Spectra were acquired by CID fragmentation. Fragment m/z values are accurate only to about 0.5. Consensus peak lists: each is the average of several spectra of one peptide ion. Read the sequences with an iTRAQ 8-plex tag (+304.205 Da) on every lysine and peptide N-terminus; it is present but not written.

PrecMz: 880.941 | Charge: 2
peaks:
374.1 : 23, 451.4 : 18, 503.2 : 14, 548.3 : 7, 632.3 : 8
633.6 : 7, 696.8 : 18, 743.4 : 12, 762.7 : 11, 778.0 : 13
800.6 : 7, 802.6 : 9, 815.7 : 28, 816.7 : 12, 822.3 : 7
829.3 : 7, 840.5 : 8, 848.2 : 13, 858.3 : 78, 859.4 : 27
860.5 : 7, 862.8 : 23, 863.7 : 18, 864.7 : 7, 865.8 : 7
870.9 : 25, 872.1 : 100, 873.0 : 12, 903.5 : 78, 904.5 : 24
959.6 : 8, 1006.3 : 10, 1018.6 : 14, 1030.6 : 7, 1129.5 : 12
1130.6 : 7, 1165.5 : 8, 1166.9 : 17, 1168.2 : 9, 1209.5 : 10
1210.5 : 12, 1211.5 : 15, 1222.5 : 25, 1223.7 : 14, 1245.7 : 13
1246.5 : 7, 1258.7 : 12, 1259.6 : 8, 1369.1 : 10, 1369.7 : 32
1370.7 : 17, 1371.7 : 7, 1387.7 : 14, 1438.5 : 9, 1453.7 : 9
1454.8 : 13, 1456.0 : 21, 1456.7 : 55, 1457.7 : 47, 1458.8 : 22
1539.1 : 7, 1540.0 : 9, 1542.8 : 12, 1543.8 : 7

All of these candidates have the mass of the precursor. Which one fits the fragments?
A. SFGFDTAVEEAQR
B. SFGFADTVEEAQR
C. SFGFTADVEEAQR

A, that is, SFGFDTAVEEAQR. Matched fragment ions of the b and y series: 17 for A, 13 for B and 13 for C.

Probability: 0.99
Assigned peaks: [(374.1, "y3"), (503.2, "y4"), (632.3, "y5"), (903.5, "y8"), (1018.6, "y9"), (1165.5, "y10"), (1222.5, "y11"), (1369.7, "y12"), (743.4, "b4"), (858.3, "b5"), (959.6, "b6"), (1030.6, "b7"), (1129.5, "b8"), (1258.7, "b9"), (1387.7, "b10"), (1458.8, "b11"), (840.5, "b5-H2O"), (872.1, "precursor-H2O 2+"), (859.4, "b5 isotope"), (904.5, "y8 isotope"), (1130.6, "b8 isotope"), (1223.7, "y11 isotope"), (1259.6, "b9 isotope"), (1370.7, "y12 isotope")]